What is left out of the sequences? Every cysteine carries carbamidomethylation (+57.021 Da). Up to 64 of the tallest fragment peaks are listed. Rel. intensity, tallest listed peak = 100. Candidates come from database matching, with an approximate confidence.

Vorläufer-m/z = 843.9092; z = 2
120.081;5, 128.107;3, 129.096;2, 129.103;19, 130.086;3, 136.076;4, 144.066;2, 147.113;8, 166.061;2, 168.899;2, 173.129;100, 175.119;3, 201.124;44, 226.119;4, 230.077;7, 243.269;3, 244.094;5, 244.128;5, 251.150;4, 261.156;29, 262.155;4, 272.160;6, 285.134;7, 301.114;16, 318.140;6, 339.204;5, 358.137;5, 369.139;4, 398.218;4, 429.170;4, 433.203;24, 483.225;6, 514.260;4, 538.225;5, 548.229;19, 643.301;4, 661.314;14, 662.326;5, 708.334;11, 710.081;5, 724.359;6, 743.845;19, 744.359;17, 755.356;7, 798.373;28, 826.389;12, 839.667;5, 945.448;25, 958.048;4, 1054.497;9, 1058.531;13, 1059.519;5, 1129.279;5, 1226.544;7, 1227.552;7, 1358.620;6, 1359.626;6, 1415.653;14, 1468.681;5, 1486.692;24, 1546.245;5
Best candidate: TVAGGDQIFHLDGDNK
How sure: 99%
Chemical formula: C72H111N21O26
Theoretical neutral mass: 1685.8009 Da
Precursor error: +1.7 ppm
Matched intensity: 76%
Backbone bonds with an ion: 11 of 15
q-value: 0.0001
Observed mass: 1685.804 Da
Order not fixed by the main ion series: T1-V2, G5-Q7, G13-D14
Labelled peaks: 120.081 imm F, 129.103 y1-18, 130.086 y1-17, 147.113 y1, 173.129 a2, 201.124 b2, 230.077 DN internal, 244.094 DQ internal, 244.128 y2-17, 251.150 HL internal, 261.156 y2, 272.160 b3, 285.134 FH internal, 301.114 GDQ internal, 358.137 GGDQ internal, 398.218 IFH internal, 433.203 y4, 483.225 b6-18, 548.229 y5, 643.301 y6-18, 661.314 y6, 708.334 y13(2+), 724.359 b8-18, 743.845 y14(2+), 798.373 y7, 945.448 y8, 1058.531 y9, 1358.620 y12, 1359.626 y12 M+1, 1415.653 y13, 1468.681 y14-18, 1486.692 y14

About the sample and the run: The protease used was trypsin. Precursor fragmentation: HCD.